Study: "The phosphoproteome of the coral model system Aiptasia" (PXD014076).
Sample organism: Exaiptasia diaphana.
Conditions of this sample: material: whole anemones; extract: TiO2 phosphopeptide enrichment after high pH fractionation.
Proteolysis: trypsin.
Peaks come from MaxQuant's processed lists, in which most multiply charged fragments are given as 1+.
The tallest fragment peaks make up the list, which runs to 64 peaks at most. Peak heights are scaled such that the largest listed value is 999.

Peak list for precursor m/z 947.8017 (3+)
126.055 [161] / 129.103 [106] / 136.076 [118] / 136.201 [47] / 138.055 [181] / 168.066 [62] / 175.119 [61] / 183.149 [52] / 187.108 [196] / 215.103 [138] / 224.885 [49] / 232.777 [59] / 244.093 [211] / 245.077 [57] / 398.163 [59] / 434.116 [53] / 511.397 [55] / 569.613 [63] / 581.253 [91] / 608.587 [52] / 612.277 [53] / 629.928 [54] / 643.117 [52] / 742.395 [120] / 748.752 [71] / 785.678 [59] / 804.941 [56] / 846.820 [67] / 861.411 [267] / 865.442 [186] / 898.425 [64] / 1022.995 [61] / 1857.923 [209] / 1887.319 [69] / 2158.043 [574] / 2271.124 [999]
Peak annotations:
175.119: y1 +R
1857.923: y16
2158.043: y18 +NW
2271.124: y19 +L
215.103: b2 +DV
742.395: y6-NH3
187.108: a2
244.093: internal-EN
Proposed peptides:
1. DVENILNWEANQNSNVEIPFRPSR, probability 60%
2. something else, probability 40%